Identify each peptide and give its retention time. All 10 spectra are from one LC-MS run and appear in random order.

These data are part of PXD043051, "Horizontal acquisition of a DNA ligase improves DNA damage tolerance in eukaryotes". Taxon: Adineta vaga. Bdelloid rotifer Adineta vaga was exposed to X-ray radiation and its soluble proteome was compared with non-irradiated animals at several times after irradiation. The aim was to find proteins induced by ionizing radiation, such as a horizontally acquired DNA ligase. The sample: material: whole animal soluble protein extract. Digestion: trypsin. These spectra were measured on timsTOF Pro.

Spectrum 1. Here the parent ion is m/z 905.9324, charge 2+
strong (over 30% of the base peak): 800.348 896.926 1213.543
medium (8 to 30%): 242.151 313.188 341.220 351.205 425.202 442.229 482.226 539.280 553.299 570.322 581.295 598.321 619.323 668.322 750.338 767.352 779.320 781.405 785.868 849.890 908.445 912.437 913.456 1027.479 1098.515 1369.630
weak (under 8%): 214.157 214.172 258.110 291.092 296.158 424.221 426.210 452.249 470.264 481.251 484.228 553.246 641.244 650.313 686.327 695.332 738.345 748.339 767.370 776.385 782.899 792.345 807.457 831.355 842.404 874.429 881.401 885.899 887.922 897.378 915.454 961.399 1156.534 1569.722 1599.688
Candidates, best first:
1. QLAEGVDADMLESTFGK (confidence 99%)
Ion assignments: 214.157: a2 | 242.151: b2 | 258.110: int(AEG) | 296.158: b3-NH3 | 313.188: b3 | 351.205: y3 | 424.221: b4-H2O | 425.202: b4-NH3 | 442.229: b4 | 452.249: y4 | 482.226: b5-NH3 | 539.280: y5 | 570.322: a6 | 581.295: b6-NH3 | 598.321: b6 | 650.313: y6-H2O | 668.322: y6 | 695.332: b7-H2O | 767.352: b8-NH3 | 781.405: y7 | 881.401: b9-H2O | 896.926: p-H2O++ | 912.437: y8 | 1027.479: y9 | 1098.515: y10 | 1213.543: y11 | 1369.630: y13 | 1569.722: y15
Elution time: 72.4 minutes

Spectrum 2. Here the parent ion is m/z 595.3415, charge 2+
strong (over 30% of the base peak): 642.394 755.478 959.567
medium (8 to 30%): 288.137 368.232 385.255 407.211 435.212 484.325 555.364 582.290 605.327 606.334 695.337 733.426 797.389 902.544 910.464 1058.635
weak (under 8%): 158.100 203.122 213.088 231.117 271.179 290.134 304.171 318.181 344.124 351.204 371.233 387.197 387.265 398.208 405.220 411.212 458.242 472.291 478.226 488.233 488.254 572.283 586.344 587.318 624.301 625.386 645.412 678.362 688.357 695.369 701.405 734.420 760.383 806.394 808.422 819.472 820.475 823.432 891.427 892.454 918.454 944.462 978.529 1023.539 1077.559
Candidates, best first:
1. MVGFISAVPIR (confidence 99%)
Ion assignments: 203.122: a2 | 231.117: b2 | 271.179: y2-NH3 | 288.137: b3 | 318.181: int(GFI) | 368.232: y3-NH3 | 385.255: y3 | 407.211: a4 | 435.212: b4 | 484.325: y4 | 555.364: y5 | 586.344: p-H2O++ | 642.394: y6 | 688.357: b7-H2O | 755.478: y7 | 902.544: y8 | 959.567: y9 | 1058.635: y10
Elution time: 67.2 minutes

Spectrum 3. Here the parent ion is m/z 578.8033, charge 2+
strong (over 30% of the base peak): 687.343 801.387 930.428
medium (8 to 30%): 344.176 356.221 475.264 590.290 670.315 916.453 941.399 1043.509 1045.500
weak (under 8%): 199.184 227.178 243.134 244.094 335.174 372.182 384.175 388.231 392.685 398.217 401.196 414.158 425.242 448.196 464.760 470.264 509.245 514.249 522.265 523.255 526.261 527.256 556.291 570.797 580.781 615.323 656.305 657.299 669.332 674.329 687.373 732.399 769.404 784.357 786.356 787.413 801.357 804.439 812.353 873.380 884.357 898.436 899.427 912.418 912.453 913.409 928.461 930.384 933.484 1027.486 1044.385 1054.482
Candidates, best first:
1. LLENPDSNVR (confidence 99%)
Ion assignments: 199.184: a2 | 227.178: b2 | 243.134: int(LE) | 244.094: int(EN) | 335.174: y6-H2O++ | 344.176: y6++ | 356.221: b3 | 388.231: y3 | 392.685: y7-NH3++ | 401.196: y7++ | 470.264: b4 | 475.264: y4 | 522.265: y9++ | 590.290: y5 | 669.332: y6-H2O | 670.315: y6-NH3 | 687.343: y6 | 784.357: y7-NH3 | 801.387: y7 | 912.418: y8-H2O | 913.409: y8-NH3 | 930.428: y8 | 1043.509: y9
Elution time: 25.7 minutes

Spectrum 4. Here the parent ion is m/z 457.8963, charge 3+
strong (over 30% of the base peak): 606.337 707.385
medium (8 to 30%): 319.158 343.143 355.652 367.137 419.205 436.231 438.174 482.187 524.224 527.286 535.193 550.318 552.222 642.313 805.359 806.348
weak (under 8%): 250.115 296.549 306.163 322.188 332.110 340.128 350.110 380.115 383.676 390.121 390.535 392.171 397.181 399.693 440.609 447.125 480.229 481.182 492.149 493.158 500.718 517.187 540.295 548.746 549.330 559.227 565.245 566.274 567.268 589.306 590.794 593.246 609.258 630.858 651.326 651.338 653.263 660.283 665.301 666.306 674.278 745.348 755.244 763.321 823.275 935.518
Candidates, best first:
1. ANDHNITGINFR (confidence 99%)
Ion assignments: 322.188: y2 | 367.137: int(NDH) | 383.676: b7++ | 419.205: y3-NH3 | 436.231: y3 | 438.174: b4 | 481.182: int(NDHN) | 524.224: a5 | 527.286: y9-H2O++ | 535.193: b5-NH3 | 552.222: b5 | 589.306: y5-NH3 | 606.337: y5 | 642.313: y11-NH3++ | 665.301: b6 | 707.385: y6 | 805.359: b8-H2O | 806.348: b8-NH3
Elution time: 32.8 minutes

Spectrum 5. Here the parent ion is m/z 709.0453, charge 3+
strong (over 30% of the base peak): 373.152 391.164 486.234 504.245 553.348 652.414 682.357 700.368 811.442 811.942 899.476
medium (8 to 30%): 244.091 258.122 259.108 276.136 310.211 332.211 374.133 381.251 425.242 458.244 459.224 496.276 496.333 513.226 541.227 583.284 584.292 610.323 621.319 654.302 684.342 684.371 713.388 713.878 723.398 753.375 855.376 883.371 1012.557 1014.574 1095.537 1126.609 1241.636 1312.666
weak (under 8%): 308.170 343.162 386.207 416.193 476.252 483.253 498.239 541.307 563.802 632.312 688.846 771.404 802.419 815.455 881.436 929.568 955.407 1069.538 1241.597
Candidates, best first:
1. QFDIPVIADGGISC[Carbamidomethyl]VGHIVK (confidence 99%)
Ion assignments: 244.091: int(ADG) | 258.122: b2-H2O | 259.108: b2-NH3 | 276.136: b2 | 308.170: int(GHI) | 310.211: int(IPV) | 343.162: int(DGGI) | 373.152: b3-H2O | 374.133: b3-NH3 | 381.251: int(PVIA) | 391.164: b3 | 425.242: int(DIPV) | 476.252: a4 | 486.234: b4-H2O | 496.276: int(PVIAD) | 496.333: y4 | 504.245: b4 | 553.348: y5 | 563.802: y11++ | 583.284: b5-H2O | 621.319: y12++ | 652.414: y6 | 682.357: b6-H2O | 700.368: b6 | 713.388: y14++ | 811.442: y16++ | 811.942: y16++ M+1 | 899.476: y8 | 1012.557: y9 | 1095.537: b11-H2O | 1126.609: y11 | 1241.636: y12 | 1312.666: y13
Elution time: 78.7 minutes

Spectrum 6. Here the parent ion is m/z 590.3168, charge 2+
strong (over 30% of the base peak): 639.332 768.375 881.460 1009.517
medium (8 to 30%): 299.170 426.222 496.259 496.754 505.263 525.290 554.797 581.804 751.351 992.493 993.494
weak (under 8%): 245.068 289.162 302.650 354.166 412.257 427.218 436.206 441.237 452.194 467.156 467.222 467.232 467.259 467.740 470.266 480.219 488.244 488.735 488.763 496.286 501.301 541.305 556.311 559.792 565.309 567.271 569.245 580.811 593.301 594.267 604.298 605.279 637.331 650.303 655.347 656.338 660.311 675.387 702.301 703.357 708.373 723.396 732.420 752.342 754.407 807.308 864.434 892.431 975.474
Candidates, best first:
1. AVQIENVHNR (confidence 99%)
Ion assignments: 289.162: y2 | 299.170: b3 | 412.257: b4 | 426.222: y3 | 441.237: y7++ | 480.219: int(ENVH) | 496.259: y8-H2O++ | 496.754: y8-NH3++ | 505.263: y8++ | 525.290: y4 | 541.305: b5 | 554.797: y9++ | 581.804: p-NH3++ | 637.331: b6-H2O | 639.332: y5 | 655.347: b6 | 751.351: y6-NH3 | 754.407: b7 | 768.375: y6 | 864.434: y7-NH3 | 881.460: y7 | 992.493: y8-NH3 | 993.494: y8-NH3 M+1 | 1009.517: y8
Elution time: 9.5 minutes

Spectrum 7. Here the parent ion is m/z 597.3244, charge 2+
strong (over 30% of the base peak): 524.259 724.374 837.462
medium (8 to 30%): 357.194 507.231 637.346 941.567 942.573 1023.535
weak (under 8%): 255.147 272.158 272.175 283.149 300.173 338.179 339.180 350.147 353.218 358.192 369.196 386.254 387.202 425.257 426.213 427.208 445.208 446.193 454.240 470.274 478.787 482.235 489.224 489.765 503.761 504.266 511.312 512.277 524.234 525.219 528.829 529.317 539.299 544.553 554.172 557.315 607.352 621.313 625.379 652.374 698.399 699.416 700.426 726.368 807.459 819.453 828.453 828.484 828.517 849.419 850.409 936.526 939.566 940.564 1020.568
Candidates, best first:
1. GIWLSIPHDR (confidence 99%)
Ion assignments: 272.175: int(IW-CO) | 300.173: int(IW) | 339.180: b3-H2O | 350.147: int(PHD) | 357.194: b3 | 369.196: int(WLS-H2O) | 387.202: int(WLS) | 427.208: y3 | 470.274: b4 | 503.761: y8-NH3++ | 507.231: y4-NH3 | 512.277: y8++ | 524.259: y4 | 529.317: a5 | 539.299: b5-H2O | 557.315: b5 | 637.346: y5 | 652.374: b6-H2O | 724.374: y6 | 819.453: y7-H2O | 837.462: y7 | 1023.535: y8
Elution time: 48.8 minutes

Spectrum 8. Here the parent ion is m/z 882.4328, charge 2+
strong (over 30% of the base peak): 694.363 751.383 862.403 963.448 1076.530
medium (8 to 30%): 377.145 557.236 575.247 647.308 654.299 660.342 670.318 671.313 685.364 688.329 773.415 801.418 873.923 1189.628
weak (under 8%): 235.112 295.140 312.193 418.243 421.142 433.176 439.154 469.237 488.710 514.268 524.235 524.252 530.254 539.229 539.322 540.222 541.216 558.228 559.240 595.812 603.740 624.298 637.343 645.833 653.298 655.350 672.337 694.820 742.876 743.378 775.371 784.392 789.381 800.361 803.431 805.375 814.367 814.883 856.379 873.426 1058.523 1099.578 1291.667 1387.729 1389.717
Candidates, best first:
1. FDNPTLITSQNDKDR (confidence 99%)
Ion assignments: 235.112: a2 | 312.193: int(PTL) | 377.145: b3 | 418.243: y3 | 530.254: y9-NH3++ | 557.236: b5-H2O | 558.228: b5-NH3 | 575.247: b5 | 645.833: y11++ | 647.308: y5 | 670.318: b6-H2O | 671.313: b6-NH3 | 685.364: y12-H2O++ | 688.329: b6 | 694.363: y12++ | 742.876: y13-NH3++ | 743.378: y13-NH3++ M+1 | 751.383: y13++ | 773.415: a7 | 775.371: y6 | 784.392: b7-NH3 | 801.418: b7 | 862.403: y7 | 873.426: p-H2O++ | 873.923: p-NH3++ | 963.448: y8 | 1058.523: y9-H2O | 1076.530: y9 | 1189.628: y10 | 1387.729: y12
Elution time: 34.6 minutes

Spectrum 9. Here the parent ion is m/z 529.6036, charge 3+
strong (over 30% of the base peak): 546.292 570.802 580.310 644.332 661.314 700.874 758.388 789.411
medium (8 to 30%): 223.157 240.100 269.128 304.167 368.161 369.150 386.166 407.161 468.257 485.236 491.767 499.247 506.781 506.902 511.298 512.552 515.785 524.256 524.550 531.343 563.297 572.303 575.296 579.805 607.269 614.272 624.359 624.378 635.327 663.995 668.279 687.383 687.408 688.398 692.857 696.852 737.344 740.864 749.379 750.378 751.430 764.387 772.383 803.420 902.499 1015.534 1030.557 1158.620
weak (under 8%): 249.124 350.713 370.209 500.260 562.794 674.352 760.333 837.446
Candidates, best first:
1. ADLEQQIKDLEER (confidence 99%)
Ion assignments: 304.167: y2 | 370.209: int(QQI) | 386.166: int(EQQ) | 506.781: y8-H2O++ | 515.785: y8++ | 546.292: y4 | 570.802: y9-H2O++ | 579.805: y9++ | 635.327: y10-H2O++ | 644.332: y10++ | 661.314: y5 | 668.279: b6-NH3 | 700.874: y11++ | 749.379: y12-H2O++ | 758.388: y12++ | 772.383: y6-NH3 | 789.411: y6 | 902.499: y7 | 1030.557: y8 | 1158.620: y9
Elution time: 50.4 minutes

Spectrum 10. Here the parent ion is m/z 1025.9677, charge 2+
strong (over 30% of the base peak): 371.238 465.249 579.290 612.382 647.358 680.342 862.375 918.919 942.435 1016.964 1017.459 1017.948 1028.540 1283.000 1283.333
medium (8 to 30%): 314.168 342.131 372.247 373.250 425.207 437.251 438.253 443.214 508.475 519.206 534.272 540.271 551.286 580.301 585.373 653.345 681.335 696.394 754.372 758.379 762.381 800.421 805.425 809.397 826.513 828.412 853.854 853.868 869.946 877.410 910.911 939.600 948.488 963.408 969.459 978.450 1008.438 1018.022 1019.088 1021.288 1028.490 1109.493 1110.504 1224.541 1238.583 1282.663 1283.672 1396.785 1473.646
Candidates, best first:
1. DVLHNTFDMTDDILMDR (confidence 99%)
Ion assignments: 437.251: a4 | 465.249: b4 | 534.272: y4 | 579.290: b5 | 647.358: y5 | 680.342: b6 | 762.381: y6 | 809.397: b7-H2O | 853.854: y14-NH3++ | 862.375: y14++ | 877.410: y7 | 918.919: y15++ | 942.435: b8 | 978.450: y8 | 1016.964: p-H2O++ | 1017.459: p-NH3++ | 1109.493: y9 | 1110.504: y9 M+1 | 1224.541: y10
Elution time: 84.3 minutes